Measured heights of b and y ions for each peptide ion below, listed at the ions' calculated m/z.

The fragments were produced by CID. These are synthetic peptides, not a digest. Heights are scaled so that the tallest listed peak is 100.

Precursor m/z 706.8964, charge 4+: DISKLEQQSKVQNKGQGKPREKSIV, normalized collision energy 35
229.1183 , 2 = b2; 231.1703 , 1 = y2; 276.8361 , 1 = y7+++
288.1736 , 1 = y5++; 316.1503 , 2 = b3; 318.2024 , 1 = y3
366.2242 , 1 = y6++; 381.2278 , 1 = y10+++; 400.2349 , 1 = y11+++
414.7505 , 1 = y7++; 442.9333 , 1 = y12+++; 444.2453 , 3 = b4
446.2973 , 1 = y4; 462.2525 , 1 = b12+++; 471.7482 , 3 = b8++
480.9476 , 2 = y13+++; 500.2668 , 1 = b13+++; 507.3087 , 3 = y9++
515.2642 , 2 = b9++; 523.6337 , 1 = y14+++; 557.3293 , 10 = b5
571.3380 , 36 = y10++; 575.3399 , 3 = y5; 579.3117 , 3 = b10++
599.8488 , 14 = y11++; 604.6585 , 3 = b16+++; 623.6656 , 4 = b17+++
628.3655 , 14 = y17+++; 628.8459 , 14 = b11++; 663.8962 , 8 = y12++
666.3640 , 30 = b18+++; 671.0518 , 27 = y18+++; 686.3719 , 16 = b6
692.8752 , 4 = b12++; 698.7149 , 22 = b19+++; 713.7379 , 2 = y19+++
720.9177 , 11 = y13++; 731.4410 , 2 = y6; 749.8966 , 3 = b13++
750.7486 , 10 = b20+++; 756.7521 , 28 = y20+++; 784.9470 , 8 = y14++
794.4468 , 49 = y21+++; 813.9441 , 4 = b14++; 814.4305 , 7 = b7
828.4938 , 22 = y7; 834.4812 , 28 = y15++; 836.4611 , 9 = b22+++
842.4548 , 4 = b15++; 866.1558 , 100 = y23+++; 898.5287 , 9 = y16++
903.1665 , 14 = b24+++; 906.4841 , 2 = b16++; 934.9949 , 2 = b17++
942.0447 , 5 = y17++; 942.4891 , 8 = b8; 956.5887 , 3 = y8
999.0424 , 1 = b18++; 1006.0740 , 1 = y18++; 1013.6102 , 4 = y9
1029.5211 , 3 = b9; 1047.5687 , 1 = b19++; 1125.6193 , 1 = b20++
1134.6245 , 3 = y20++; 1141.6688 , 1 = y10; 1157.6161 , 2 = b10
1191.1666 , 2 = y21++; 1198.6902 , 3 = y11; 1256.6844 , 1 = b11
1326.7852 , 1 = y12; 1440.8281 , 1 = y13; 1498.7860 , 1 = b13
1626.8810 , 1 = b14

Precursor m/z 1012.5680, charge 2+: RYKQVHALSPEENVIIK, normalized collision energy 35
320.1717 , 1 = b2; 373.2809 , 2 = y3; 448.2667 , 2 = b3
471.2687 , 1 = y8++; 472.3493 , 1 = y4; 498.7905 , 1 = b8++
542.3065 , 1 = b9++; 571.3268 , 1 = y10++; 576.3253 , 2 = b4
586.3923 , 3 = y5; 590.8329 , 1 = b10++; 606.8453 , 1 = y11++
655.3542 , 2 = b11++; 675.3748 , 5 = y12++; 675.3937 , 5 = b5
715.4349 , 4 = y6; 719.8755 , 3 = b12++; 776.8970 , 17 = b13++
812.4526 , 25 = b6; 826.4312 , 55 = b14++; 844.4775 , 1 = y7
852.9858 , 1 = y15++; 882.9732 , 100 = b15++; 883.4897 , 100 = b7
934.5175 , 1 = y16++; 939.5153 , 77 = b16++; 941.5302 , 15 = y8
996.5737 , 18 = b8; 1028.5623 , 9 = y9; 1083.6058 , 10 = b9
1141.6464 , 4 = y10; 1180.6586 , 1 = b10; 1212.6835 , 6 = y11
1309.7012 , 7 = b11; 1349.7423 , 4 = y12; 1438.7438 , 6 = b12
1448.8108 , 2 = y13; 1552.7866 , 2 = b13; 1576.8694 , 1 = y14
1651.8551 , 5 = b14; 1704.9644 , 1 = y15; 1764.9391 , 2 = b15
1868.0276 , 1 = y16; 1878.0232 , 1 = b16

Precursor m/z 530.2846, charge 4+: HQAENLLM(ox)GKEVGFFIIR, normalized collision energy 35
169.0846 , 1 = b3++; 175.1190 , 2 = y1; 201.1472 , 3 = y3++
266.1248 , 1 = b2; 274.6814 , 23 = y4++; 288.2030 , 23 = y2
290.6273 , 2 = b5++; 337.1619 , 1 = b3; 347.1694 , 19 = b6++
348.2156 , 20 = y5++; 376.7263 , 9 = y6++; 380.1940 , 1 = b10+++
389.2291 , 1 = y10+++; 401.2871 , 49 = y3; 403.7114 , 37 = b7++
423.2082 , 2 = b11+++; 426.2605 , 2 = y7++; 438.2409 , 7 = y11+++
456.2310 , 6 = b12+++; 466.2045 , 3 = b4; 475.2381 , 25 = b13+++
477.2291 , 11 = b8++; 490.7818 , 1 = y8++; 513.6303 , 5 = y13+++
524.2609 , 2 = b14+++; 548.3555 , 48 = y4; 551.6446 , 1 = y14+++
554.8293 , 1 = y9++; 569.7873 , 2 = b10++; 573.2838 , 27 = b15+++
580.2474 , 13 = b5; 583.3400 , 12 = y10++; 594.6588 , 1 = y15+++
610.9784 , 12 = b16+++; 618.3378 , 4 = y16+++; 634.3086 , 21 = b11++
648.6731 , 8 = b17+++; 656.8577 , 100 = y11++; 661.0240 , 1 = y17+++
683.8428 , 13 = b12++; 693.3315 , 35 = b6; 695.4239 , 13 = y5
712.3536 , 96 = b13++; 713.3998 , 53 = y12++; 752.4454 , 10 = y6
769.9418 , 1 = y13++; 785.8878 , 68 = b14++; 806.4155 , 5 = b7
826.9633 , 1 = y14++; 851.5138 , 1 = y7; 859.4219 , 15 = b15++
915.9640 , 1 = b16++; 953.4509 , 3 = b8; 1010.4724 , 1 = b9

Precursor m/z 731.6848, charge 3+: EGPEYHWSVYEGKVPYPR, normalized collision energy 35
218.1212 , 1 = y3++; 266.6476 , 4 = y4++; 272.1717 , 4 = y2
284.1241 , 2 = b3; 316.1818 , 6 = y5++; 357.1481 , 2 = b6++
380.2292 , 4 = y6++; 408.7400 , 14 = y7++; 413.1667 , 2 = b4
435.2350 , 4 = y3; 450.1878 , 2 = b7++; 473.2613 , 6 = y8++
532.2878 , 100 = y4; 543.2380 , 4 = b9++; 554.7929 , 15 = y9++
576.2300 , 6 = b5; 604.3271 , 10 = y10++; 624.7697 , 6 = b10++
631.3562 , 49 = y5; 647.8431 , 15 = y11++; 689.2910 , 19 = b11++
713.2889 , 58 = b6; 717.8017 , 15 = b12++; 740.8828 , 15 = y12++
759.4512 , 9 = y6; 781.8492 , 9 = b13++; 809.4122 , 53 = y13++
816.4727 , 17 = y7; 831.3834 , 26 = b14++; 879.9097 , 3 = b15++
890.9439 , 34 = y14++; 899.3682 , 6 = b7; 945.5153 , 10 = y8
955.4652 , 6 = y15++; 961.4414 , 3 = b16++; 986.4003 , 6 = b8
1003.9916 , 4 = y16++; 1032.5023 , 4 = y17++; 1085.4686 , 5 = b9
1108.5786 , 4 = y9; 1207.6470 , 1 = y10; 1248.5320 , 3 = b10
1294.6790 , 1 = y11; 1377.5746 , 3 = b11; 1434.5961 , 3 = b12
1480.7583 , 1 = y12; 1562.6910 , 1 = b13

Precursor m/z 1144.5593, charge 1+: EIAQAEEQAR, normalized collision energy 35
374.2146 , 24 = y3; 503.2572 , 56 = y4; 513.2667 , 9 = b5
632.2998 , 4 = y5; 642.3093 , 4 = b6; 703.3369 , 16 = y6
771.3519 , 11 = b7; 831.3955 , 7 = y7; 899.4105 , 6 = b8
902.4326 , 14 = y8; 970.4476 , 2 = b9; 1015.5167 , 100 = y9

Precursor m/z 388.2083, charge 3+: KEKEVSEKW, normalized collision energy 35
167.0997 , 1 = y2++; 193.6235 , 1 = b3++; 205.0972 , 39 = y1
231.6210 , 3 = y3++; 258.1448 , 13 = b2; 275.1370 , 26 = y4++
307.6790 , 40 = b5++; 324.6712 , 20 = y5++; 333.1921 , 22 = y2
351.1951 , 6 = b6++; 389.1925 , 1 = y6++; 415.7163 , 5 = b7++
453.2400 , 17 = y7++; 462.2347 , 33 = y3; 515.2824 , 7 = b4
517.7613 , 100 = y8++; 549.2667 , 99 = y4; 614.3508 , 4 = b5
648.3351 , 12 = y5; 701.3828 , 3 = b6; 777.3777 , 3 = y6
830.4254 , 10 = b7

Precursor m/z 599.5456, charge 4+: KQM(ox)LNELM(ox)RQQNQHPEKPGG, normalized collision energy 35
230.1135 , 1 = y3; 241.1258 , 1 = y7+++; 244.1292 , 1 = y5++
257.1608 , 1 = b2; 259.1438 , 1 = b4++; 283.8120 , 1 = y8+++
292.6556 , 4 = y6++; 316.1653 , 1 = b5++; 358.2085 , 1 = y4
361.1850 , 1 = y7++; 364.5125 , 1 = y10+++; 380.6866 , 1 = b6++
404.1962 , 1 = b3; 407.1987 , 1 = y11+++; 425.2143 , 1 = y8++
435.5532 , 1 = b10+++; 437.2286 , 1 = b7++; 459.2324 , 1 = y12+++
478.2393 , 1 = b11+++; 482.2358 , 1 = y9++; 487.2511 , 1 = y5
508.2442 , 1 = y13+++; 510.7463 , 1 = b8++; 516.2537 , 1 = b12+++
517.2803 , 1 = b4; 545.9388 , 6 = y14+++; 546.2651 , 6 = y10++
558.9399 , 3 = b13+++; 584.3038 , 100 = y6; 588.7968 , 2 = b9++
604.6262 , 1 = b14+++; 610.2944 , 1 = y11++; 626.9673 , 1 = y16+++
631.3232 , 1 = b5; 652.8261 , 1 = b10++; 664.6620 , 2 = y17+++
688.3449 , 1 = y12++; 716.8554 , 2 = b11++; 721.3628 , 2 = y7
722.6896 , 2 = b17+++; 760.3658 , 3 = b6; 761.8626 , 1 = y13++
773.8769 , 4 = b12++; 774.0477 , 4 = b19+++; 818.4047 , 1 = y14++
837.9061 , 7 = b13++; 849.4213 , 1 = y8; 873.4499 , 1 = b7
882.9260 , 1 = y15++; 906.4356 , 2 = b14++; 939.9474 , 1 = y16++
963.4643 , 1 = y9; 1019.4833 , 1 = b16++; 1020.4853 , 1 = b8
1083.5308 , 1 = b17++; 1091.5228 , 1 = y10; 1160.5679 , 1 = b19++
1176.5864 , 1 = b9; 1304.6449 , 1 = b10; 1546.7465 , 1 = b12
1674.8051 , 1 = b13

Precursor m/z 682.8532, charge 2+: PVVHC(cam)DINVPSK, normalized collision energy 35
197.1284 , 2 = b2; 234.1448 , 3 = y2; 296.1969 , 6 = b3
329.2001 , 1 = y6++; 331.1976 , 53 = y3; 411.2024 , 1 = b7++
430.2660 , 5 = y4; 433.2558 , 9 = b4; 468.2238 , 3 = b8++
517.7581 , 3 = b9++; 535.2584 , 30 = y9++; 544.3090 , 7 = y5
566.2844 , 1 = b10++; 584.7926 , 51 = y10++; 593.2864 , 5 = b5
609.8004 , 2 = b11++; 634.3268 , 8 = y11++; 657.3930 , 12 = y6
708.3134 , 12 = b6; 772.4199 , 10 = y7; 821.3975 , 9 = b7
932.4506 , 36 = y8; 935.4404 , 12 = b8; 1034.5088 , 100 = b9
1069.5095 , 32 = y9; 1131.5615 , 1 = b10; 1168.5779 , 12 = y10
1218.5936 , 3 = b11; 1267.6464 , 1 = y11

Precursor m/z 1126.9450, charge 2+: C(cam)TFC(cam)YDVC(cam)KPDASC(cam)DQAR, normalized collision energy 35
374.2146 , 10 = y3; 409.1540 , 4 = b3; 489.2416 , 2 = y4
510.2142 , 1 = y9++; 569.1847 , 3 = b4; 574.2617 , 1 = y10++
649.2722 , 4 = y5; 654.2770 , 1 = y11++; 666.2645 , 1 = b10++
732.2480 , 2 = b5; 736.3043 , 7 = y6; 759.2965 , 1 = b12++
761.3246 , 1 = y13++; 802.8126 , 1 = b13++; 807.3414 , 47 = y7
847.2750 , 11 = b6; 882.8279 , 1 = b14++; 922.3683 , 8 = y8
922.8716 , 8 = y15++; 940.3414 , 1 = b15++; 946.3433 , 9 = b7
996.4059 , 5 = y16++; 1004.3706 , 1 = b16++; 1019.4211 , 100 = y9
1046.9297 , 1 = y17++; 1106.3740 , 5 = b8; 1147.5160 , 17 = y10
1234.4690 , 4 = b9; 1307.5468 , 26 = y11; 1331.5217 , 2 = b10
1406.6151 , 30 = y12; 1446.5487 , 19 = b11; 1517.5858 , 2 = b12
1521.6421 , 12 = y13; 1604.6178 , 2 = b13; 1684.7053 , 5 = y14
1764.6484 , 1 = b14; 1844.7361 , 2 = y15; 1879.6754 , 11 = b15
1991.8044 , 1 = y16

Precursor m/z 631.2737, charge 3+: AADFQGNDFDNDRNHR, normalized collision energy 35
258.1085 , 7 = b3; 291.6646 , 1 = y4++; 312.1779 , 1 = y2
349.1781 , 1 = y5++; 405.1768 , 5 = b4; 406.1995 , 4 = y6++
426.2208 , 1 = y3; 463.7130 , 2 = y7++; 533.2354 , 10 = b5
537.2472 , 10 = y8++; 582.3219 , 2 = y4; 590.2569 , 2 = b6
594.7607 , 4 = y9++; 651.7822 , 8 = y10++; 680.2928 , 100 = y11++
704.2998 , 1 = b7; 733.8002 , 1 = b13++; 744.3221 , 38 = y12++
790.8217 , 1 = b14++; 811.3918 , 1 = y6; 817.8564 , 33 = y13++
819.3268 , 6 = b8; 859.3511 , 2 = b15++; 875.3698 , 56 = y14++
910.8884 , 2 = y15++; 926.4187 , 1 = y7; 966.3952 , 1 = b9
1073.4872 , 1 = y8; 1081.4221 , 1 = b10; 1310.4919 , 1 = b12

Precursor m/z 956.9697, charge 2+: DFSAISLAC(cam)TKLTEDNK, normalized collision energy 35
350.1347 , 6 = b3; 376.1827 , 7 = y3; 421.1718 , 6 = b4
505.2253 , 7 = y4; 534.2559 , 7 = b5; 590.2874 , 2 = y10++
606.2729 , 27 = y5; 621.2878 , 8 = b6; 646.8294 , 6 = y11++
654.3369 , 7 = b12++; 690.3454 , 10 = y12++; 704.8607 , 10 = b13++
719.3570 , 23 = y6; 734.3719 , 6 = b7; 746.8875 , 10 = y13++
769.3820 , 12 = b14++; 782.4060 , 17 = y14++; 805.4091 , 18 = b8
825.9220 , 42 = y15++; 847.4520 , 20 = y7; 883.9169 , 45 = b16++
899.4562 , 37 = y16++; 948.4996 , 100 = y8; 965.4397 , 1 = b9
1066.4874 , 4 = b10; 1108.5303 , 40 = y9; 1179.5674 , 56 = y10
1194.5823 , 6 = b11; 1292.6515 , 21 = y11; 1307.6664 , 20 = b12
1379.6835 , 55 = y12; 1408.7141 , 12 = b13; 1492.7676 , 4 = y13
1537.7567 , 12 = b14; 1563.8047 , 4 = y14; 1650.8367 , 4 = y15
1652.7836 , 44 = b15; 1766.8265 , 7 = b16

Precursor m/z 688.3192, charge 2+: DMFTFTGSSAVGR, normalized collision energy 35
232.1404 , 22 = y2; 247.0747 , 9 = b2; 317.1694 , 1 = y7++
331.2088 , 15 = y3; 394.1431 , 15 = b3; 402.2459 , 21 = y4
441.2274 , 2 = y9++; 489.2780 , 28 = y5; 491.7513 , 1 = y10++
495.1908 , 25 = b4; 565.2855 , 57 = y11++; 576.3100 , 28 = y6
630.8057 , 3 = y12++; 633.3315 , 88 = y7; 642.2592 , 22 = b5
734.3792 , 100 = y8; 743.3069 , 31 = b6; 800.3284 , 11 = b7
881.4476 , 65 = y9; 887.3604 , 14 = b8; 974.3924 , 6 = b9
982.4952 , 54 = y10; 1045.4296 , 9 = b10; 1129.5636 , 13 = y11
1144.4979 , 34 = b11; 1201.5194 , 4 = b12

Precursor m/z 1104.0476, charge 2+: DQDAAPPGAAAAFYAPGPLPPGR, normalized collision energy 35
329.1932 , 1 = y3; 359.1198 , 1 = b3; 426.2459 , 5 = y4
430.1569 , 1 = b4; 501.1940 , 2 = b5; 539.3300 , 1 = y5
586.3166 , 1 = y11++; 598.2467 , 1 = b6; 636.3828 , 1 = y6
692.8723 , 1 = y14++; 693.4042 , 1 = y7; 695.2995 , 1 = b7
728.3908 , 1 = y15++; 752.3210 , 1 = b8; 756.9016 , 1 = y16++
790.4570 , 19 = y8; 805.4279 , 1 = y17++; 823.3581 , 2 = b9
853.9543 , 100 = y18++; 861.4941 , 7 = y9; 889.4728 , 4 = y19++
894.3952 , 2 = b10; 924.9914 , 1 = y20++; 965.4323 , 2 = b11
982.5049 , 1 = y21++; 1024.5575 , 5 = y10; 1036.4694 , 3 = b12
1046.5342 , 1 = y22++; 1171.6259 , 4 = y11; 1183.5378 , 3 = b13
1242.6630 , 3 = y12; 1313.7001 , 3 = y13; 1346.6012 , 5 = b14
1384.7372 , 3 = y14; 1417.6383 , 11 = b15; 1455.7743 , 1 = y15
1512.7958 , 1 = y16; 1514.6910 , 1 = b16; 1571.7125 , 1 = b17
1609.8485 , 1 = y17; 1668.7653 , 1 = b18; 1706.9012 , 9 = y18
1777.9385 , 1 = y19; 1781.8494 , 4 = b19; 1848.9756 , 1 = y20
1878.9021 , 1 = b20; 1964.0024 , 1 = y21; 1975.9548 , 1 = b21